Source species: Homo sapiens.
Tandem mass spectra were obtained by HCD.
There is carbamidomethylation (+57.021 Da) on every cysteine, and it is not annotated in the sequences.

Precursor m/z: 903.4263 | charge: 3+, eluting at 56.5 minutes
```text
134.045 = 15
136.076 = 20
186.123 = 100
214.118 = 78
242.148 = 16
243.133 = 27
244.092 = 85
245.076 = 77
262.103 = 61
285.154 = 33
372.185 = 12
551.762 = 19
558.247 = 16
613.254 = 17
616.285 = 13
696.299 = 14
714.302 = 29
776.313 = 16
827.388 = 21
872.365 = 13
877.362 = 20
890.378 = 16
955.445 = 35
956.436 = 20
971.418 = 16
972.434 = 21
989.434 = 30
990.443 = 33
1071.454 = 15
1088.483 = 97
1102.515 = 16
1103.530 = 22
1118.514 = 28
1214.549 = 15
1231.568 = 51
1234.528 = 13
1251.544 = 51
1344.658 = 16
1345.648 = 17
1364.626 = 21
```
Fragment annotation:
* 134.045 = y(1)
* 262.103 = y(2)
* 1088.483 = y(9)
* 1251.544 = y(10)
* 1364.626 = y(11)
* 214.118 = b(2)
* 285.154 = b(3)
* 372.185 = b(4)
* 558.247 = b(6)
* 989.434 = b(10)
* 1102.515 = b(11)
* 1231.568 = b(12)
* 1344.658 = b(13)
* 244.092 = y(2)-H2O
* 245.076 = y(2)-NH3
* 1071.454 = y(9)-NH3
* 1234.528 = y(10)-NH3
* 872.365 = b(9)-H2O
* 971.418 = b(10)-H2O
* 1214.549 = b(12)-NH3
* 186.123 = a(2)
* 242.148 = int(LQ)
* 243.133 = int(LE)
* 613.254 = int(PRDED)
* 714.302 = int(PRDEDT)
* 136.076 = immonium Y
* 990.443 = b(10) M+1
Likeliest peptide: NVASGEMNSVLEILYPRDEDTLQD, probability 99%
Monoisotopic mass: 2707.2647 Da
Error: -2.8 ppm
Matched intensity: 79%
Protein match: Cartilage acidic protein 1 (CRTAC1, Q9NQ79)
Residues: 516-539
Order not fixed by the main ion series: N1-V2, G5-E6, M7-V10, P16-L22